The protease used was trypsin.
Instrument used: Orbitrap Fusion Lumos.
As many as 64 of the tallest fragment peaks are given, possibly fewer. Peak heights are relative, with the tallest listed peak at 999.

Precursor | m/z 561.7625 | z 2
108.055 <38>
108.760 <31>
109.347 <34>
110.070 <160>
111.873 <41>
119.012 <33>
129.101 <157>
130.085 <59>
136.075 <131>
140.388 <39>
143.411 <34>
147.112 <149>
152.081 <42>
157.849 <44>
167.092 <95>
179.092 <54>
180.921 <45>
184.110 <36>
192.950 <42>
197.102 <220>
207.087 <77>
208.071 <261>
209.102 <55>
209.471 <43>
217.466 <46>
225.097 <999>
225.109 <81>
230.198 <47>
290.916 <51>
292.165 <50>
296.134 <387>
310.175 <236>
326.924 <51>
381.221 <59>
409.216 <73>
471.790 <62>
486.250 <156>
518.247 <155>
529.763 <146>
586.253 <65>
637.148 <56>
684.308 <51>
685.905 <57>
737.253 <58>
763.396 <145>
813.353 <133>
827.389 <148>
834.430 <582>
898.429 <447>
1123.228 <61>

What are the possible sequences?
1) SHAIQM[Oxidation]EYK - 0.99

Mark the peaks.
y1 +K at 147.112, y2 +Y at 310.175, y4 +M[Oxidation]E at 586.253, y6 +IQ at 827.389, y7 +A at 898.429, y8 2+ +H at 518.247, b2 +SH at 225.097, b3 +A at 296.134, b4 +I at 409.216, b6 +QM[Oxidation] at 684.308, b7 +E at 813.353, y1-H2O at 129.101, y1-NH3 at 130.085, y2-H2O at 292.165, y6-CH4SO at 763.396, y7-CH4SO at 834.430, y8-CH4SO 2+ at 486.250, b2-H2O at 207.087, a2 at 197.102, a4 at 381.221, precursor-CH4SO 2+ at 529.763, internal HA at 209.102, imm H at 110.070, imm Y at 136.075

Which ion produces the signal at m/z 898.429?
The peak at m/z 898.429 is y7: the last 7 residues (AIQMEYK), charge 1+.